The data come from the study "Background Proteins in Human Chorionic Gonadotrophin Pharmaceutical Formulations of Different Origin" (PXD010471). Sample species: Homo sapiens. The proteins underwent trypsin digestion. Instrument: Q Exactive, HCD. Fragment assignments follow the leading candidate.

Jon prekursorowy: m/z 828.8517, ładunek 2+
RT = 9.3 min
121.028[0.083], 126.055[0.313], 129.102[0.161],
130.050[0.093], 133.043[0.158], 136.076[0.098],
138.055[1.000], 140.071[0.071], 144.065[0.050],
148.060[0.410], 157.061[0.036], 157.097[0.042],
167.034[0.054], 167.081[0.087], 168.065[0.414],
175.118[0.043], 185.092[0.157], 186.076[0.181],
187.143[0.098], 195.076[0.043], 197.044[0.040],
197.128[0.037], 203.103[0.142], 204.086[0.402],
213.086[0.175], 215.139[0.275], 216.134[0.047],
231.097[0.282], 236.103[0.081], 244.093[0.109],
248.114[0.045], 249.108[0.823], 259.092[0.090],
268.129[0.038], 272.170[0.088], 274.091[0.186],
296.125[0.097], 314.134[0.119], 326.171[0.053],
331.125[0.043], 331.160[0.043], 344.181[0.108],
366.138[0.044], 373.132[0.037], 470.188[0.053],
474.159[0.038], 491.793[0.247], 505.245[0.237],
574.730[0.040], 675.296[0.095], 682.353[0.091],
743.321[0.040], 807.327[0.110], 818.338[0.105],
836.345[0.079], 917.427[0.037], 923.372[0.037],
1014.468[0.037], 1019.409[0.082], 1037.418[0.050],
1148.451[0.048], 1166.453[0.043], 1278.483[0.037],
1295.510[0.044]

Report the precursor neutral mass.
1655.689 Da, which is the difference m/z − 1.00728 multiplied by 2.

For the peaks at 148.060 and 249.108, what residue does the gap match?
gap=101.048; residue=threonine (T); residue mass=101.048

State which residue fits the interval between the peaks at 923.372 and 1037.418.
Observed difference: 114.046. Matching residue: asparagine (N). Residue mass: 114.043.

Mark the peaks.
148.060 y1; 249.108 y2; 231.097 b2; 836.345 b7; 923.372 b8; 1037.418 b9; 1166.453 b10; 1295.510 b11; 130.050 y1-H2O; 344.181 y3-H2O; 213.086 b2-H2O; 314.134 b3-H2O; 474.159 b4-H2O; 818.338 b7-H2O; 1019.409 b9-H2O; 1148.451 b10-H2O; 574.730 b10-H2O^2; 1278.483 b11-NH3; 203.103 a2; 331.125 int. ESN; 373.132 int. NEE; 133.043 immonium C(cam)

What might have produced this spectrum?
ETTC(+57.02)SKESNEELTE, high